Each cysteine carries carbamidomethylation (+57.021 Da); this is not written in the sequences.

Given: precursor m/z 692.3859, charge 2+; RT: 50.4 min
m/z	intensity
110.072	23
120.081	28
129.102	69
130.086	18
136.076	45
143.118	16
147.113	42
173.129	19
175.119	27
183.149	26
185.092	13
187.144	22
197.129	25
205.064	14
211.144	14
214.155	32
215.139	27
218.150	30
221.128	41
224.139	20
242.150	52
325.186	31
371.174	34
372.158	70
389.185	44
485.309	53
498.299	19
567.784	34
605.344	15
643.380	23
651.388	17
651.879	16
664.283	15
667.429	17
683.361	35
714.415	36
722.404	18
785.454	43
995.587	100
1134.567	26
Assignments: 147.113 [y(1)], 218.150 [y(2)], 485.309 [y(5)], 643.380 [y(7)], 714.415 [y(8)], 785.454 [y(9)], 995.587 [y(11)], 498.299 [y(11)++], 242.150 [b(2)], 389.185 [b(3)], 129.102 [y(1)-H2O], 130.086 [y(1)-NH3], 224.139 [b(2)-H2O], 325.186 [b(3)-CH4SO], 371.174 [b(3)-H2O], 372.158 [b(3)-NH3], 214.155 [a(2)], 183.149 [internal PL-CO], 211.144 [internal PL]
Plausible peptides:
1) QLM[+15.9949]PLAASAPAVAK	confident
PTMs: oxidation on M3
Explained intensity: 60%
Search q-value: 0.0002

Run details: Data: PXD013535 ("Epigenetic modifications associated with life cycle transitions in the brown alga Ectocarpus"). Biological source: Ectocarpus siliculosus. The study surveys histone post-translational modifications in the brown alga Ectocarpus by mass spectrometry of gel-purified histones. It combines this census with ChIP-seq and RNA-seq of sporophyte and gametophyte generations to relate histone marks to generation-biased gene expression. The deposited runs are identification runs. Experimental condition: strain: Ec32; material: histones from isolated nuclei; extract: acid-extracted histones, SDS-PAGE gel band, protease digest. Enzymatic digestion was performed using trypsin. Note that the data were acquired on Q Exactive HF-X with HCD fragmentation.